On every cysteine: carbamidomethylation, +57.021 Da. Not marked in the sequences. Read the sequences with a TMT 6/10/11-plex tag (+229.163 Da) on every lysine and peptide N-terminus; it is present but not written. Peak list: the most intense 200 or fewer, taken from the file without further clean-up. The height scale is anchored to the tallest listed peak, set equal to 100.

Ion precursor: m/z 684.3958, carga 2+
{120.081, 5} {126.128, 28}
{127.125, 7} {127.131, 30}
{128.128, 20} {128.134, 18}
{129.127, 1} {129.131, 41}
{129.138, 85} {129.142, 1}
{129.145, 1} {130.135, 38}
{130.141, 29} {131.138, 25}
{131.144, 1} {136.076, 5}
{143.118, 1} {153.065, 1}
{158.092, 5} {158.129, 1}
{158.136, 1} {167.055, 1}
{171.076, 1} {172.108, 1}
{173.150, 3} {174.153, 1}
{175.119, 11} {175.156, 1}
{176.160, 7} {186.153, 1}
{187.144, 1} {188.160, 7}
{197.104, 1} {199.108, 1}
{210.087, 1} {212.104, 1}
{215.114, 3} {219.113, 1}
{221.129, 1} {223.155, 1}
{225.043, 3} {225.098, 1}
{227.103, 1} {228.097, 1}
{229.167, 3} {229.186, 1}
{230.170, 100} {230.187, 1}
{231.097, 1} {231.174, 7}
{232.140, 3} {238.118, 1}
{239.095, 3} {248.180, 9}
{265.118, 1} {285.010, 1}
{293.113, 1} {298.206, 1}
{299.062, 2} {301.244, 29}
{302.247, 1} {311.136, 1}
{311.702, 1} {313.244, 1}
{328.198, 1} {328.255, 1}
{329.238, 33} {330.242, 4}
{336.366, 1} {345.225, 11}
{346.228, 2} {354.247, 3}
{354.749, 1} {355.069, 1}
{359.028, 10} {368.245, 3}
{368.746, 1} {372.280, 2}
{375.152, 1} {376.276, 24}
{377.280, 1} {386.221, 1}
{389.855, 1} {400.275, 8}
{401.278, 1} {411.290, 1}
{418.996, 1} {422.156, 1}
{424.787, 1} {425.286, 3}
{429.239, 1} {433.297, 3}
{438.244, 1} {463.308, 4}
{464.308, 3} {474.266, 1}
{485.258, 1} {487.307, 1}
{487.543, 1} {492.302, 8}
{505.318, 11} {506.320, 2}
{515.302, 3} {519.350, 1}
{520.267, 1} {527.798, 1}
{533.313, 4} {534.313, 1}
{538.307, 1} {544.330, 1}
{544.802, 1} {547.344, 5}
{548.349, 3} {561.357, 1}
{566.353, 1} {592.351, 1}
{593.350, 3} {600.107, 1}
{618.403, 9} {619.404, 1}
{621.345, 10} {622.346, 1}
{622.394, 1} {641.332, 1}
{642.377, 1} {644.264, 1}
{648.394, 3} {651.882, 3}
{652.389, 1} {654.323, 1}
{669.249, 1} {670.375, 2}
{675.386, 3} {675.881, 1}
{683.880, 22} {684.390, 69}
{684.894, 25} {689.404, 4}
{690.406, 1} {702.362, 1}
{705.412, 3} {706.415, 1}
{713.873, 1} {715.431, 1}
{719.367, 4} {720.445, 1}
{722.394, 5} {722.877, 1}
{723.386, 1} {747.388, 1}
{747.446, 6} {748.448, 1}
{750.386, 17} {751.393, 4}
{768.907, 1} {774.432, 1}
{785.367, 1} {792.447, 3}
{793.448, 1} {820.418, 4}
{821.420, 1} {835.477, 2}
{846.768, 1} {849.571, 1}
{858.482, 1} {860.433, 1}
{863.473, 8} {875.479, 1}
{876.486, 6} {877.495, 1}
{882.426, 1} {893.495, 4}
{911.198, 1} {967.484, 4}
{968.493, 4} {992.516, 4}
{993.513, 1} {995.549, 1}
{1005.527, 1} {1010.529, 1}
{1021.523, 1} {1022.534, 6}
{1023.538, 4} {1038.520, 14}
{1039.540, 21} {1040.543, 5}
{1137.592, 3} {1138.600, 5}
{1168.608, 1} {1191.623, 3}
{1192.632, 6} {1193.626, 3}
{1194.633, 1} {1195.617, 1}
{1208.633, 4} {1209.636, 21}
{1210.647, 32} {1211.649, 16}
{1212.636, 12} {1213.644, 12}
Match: VYEEIEK (prob. 99%)
Modifications: only the fixed ones; Molecular formula: C57[13C]8H104N10[15N]2O19; Calculated monoisotopic mass: 1366.7750 Da; Cleavages seen: 6 of 6; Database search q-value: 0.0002; Source protein: Phospholipid-transporting ATPase IC (ATP8B1, O43520); Taxon: Homo sapiens
Peak annotations: 126.128 tag reporter | 127.125 tag reporter | 127.131 tag reporter | 128.128 tag reporter | 128.134 tag reporter | 129.127 tag reporter | 129.131 tag reporter | 129.138 tag reporter | 129.142 tag reporter | 129.145 tag reporter | 130.135 tag reporter | 130.141 tag reporter | 131.138 tag reporter | 131.144 tag reporter | 136.076 Imm-Y | 230.170 cleaved tag | 231.174 cleaved tag iso1 | 301.244 a1 | 302.247 a1 iso1 | 329.238 b1 | 330.242 b1 iso1 | 376.276 y1 | 377.280 y1 iso1 | 422.156 internal YEE | 487.307 y2-H2O | 492.302 b2 | 505.318 y2 | 506.320 y2 iso1 | 593.350 a3 | 618.403 y3 | 619.404 y3 iso1 | 621.345 b3 | 622.346 b3 iso1 | 675.386 precursor-H2O^2 | 684.390 precursor^2 | 684.894 precursor^2 iso1 | 722.394 a4 | 747.446 y4 | 748.448 y4 iso1 | 750.386 b4 | 751.393 b4 iso1 | 835.477 a5 | 858.482 y5-H2O | 863.473 b5 | 876.486 y5 | 877.495 y5 iso1 | 992.516 b6 | 993.513 b6 iso1 | 1022.534 y6-NH3 | 1023.538 y6-NH3 iso1
Likely interfering peptide: VAFTGSTEIGR/2 at m/z 683.88, with 175.119 y1 | 232.140 y2 | 345.225 y3 | 400.275 b2 | 474.266 y4 | 547.344 b3 | 648.394 b4 | 705.412 b5 | 719.367 y7 | 792.447 b6 | 820.418 y8 | 893.495 b7 | 967.484 y9 | 1038.520 y10

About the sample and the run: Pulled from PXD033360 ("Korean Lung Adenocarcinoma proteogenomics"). Sample: Homo sapiens. Experimental condition: material: lung tissue; clinical group: never-smoker lung adenocarcinoma without EGFR or ALK alteration; extract: tryptic peptides, high-pH reversed-phase fraction, global proteome; fraction: 4. Proteolytic enzyme: trypsin. Run on Q Exactive, fragmented with HCD.